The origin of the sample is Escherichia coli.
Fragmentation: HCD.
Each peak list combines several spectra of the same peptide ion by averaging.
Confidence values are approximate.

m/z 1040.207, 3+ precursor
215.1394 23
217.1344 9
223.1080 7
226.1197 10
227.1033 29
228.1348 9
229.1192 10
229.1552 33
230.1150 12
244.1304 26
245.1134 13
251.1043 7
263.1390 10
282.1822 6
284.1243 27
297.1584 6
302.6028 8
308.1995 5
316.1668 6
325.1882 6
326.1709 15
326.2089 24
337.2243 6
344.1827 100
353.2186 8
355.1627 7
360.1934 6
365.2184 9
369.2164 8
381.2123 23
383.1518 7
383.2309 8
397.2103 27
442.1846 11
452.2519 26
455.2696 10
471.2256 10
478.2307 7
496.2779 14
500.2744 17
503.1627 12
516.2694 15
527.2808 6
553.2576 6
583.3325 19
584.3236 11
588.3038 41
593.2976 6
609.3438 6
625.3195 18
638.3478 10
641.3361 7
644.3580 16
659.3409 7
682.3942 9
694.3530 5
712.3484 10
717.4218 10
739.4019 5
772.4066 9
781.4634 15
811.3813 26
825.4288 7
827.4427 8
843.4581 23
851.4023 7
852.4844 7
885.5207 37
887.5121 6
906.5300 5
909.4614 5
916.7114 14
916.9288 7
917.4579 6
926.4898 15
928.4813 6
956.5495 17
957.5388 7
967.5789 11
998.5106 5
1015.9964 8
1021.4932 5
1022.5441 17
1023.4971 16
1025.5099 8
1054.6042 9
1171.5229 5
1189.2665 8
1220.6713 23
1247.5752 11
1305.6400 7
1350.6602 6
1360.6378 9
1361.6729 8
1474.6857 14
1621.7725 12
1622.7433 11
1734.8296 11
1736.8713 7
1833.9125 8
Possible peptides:
  Q[Gln->pyro-Glu]EAALGAGAAHSEALNFIVN[Deamidated]TILAQKPELSA: firm, 99%
PTMs: cyclisation to pyroglutamate on Q1 and deamidation on N20
Elemental formula: C138H220N36O46
Calculated mass: 3117.5982 Da
Bonds covered: 15 of 30
From protein: Acetate kinase (ackA, P0A6A3)
Species: Escherichia coli
Order taken from the database: Q1-A4, L5-G6, A7-A14, N20-T21, E28-A31
Assignments: 516.2694 y5; 644.3580 y6; 772.4066 y7; 843.4581 y8; 956.5495 y9; 383.1518 b4; 553.2576 b6; 1247.5752 b14; 1360.6378 b15; 1474.6857 b16; 1621.7725 b17; 811.3813 b17++; 1734.8296 b18; 1833.9125 b19; 917.4579 b19++; 1025.5099 b21++; 1350.6602 b27++; 825.4288 y8-H2O; 478.2307 b5-H2O; 284.1243 a3; 355.1627 a4; 957.5388 y9 M+1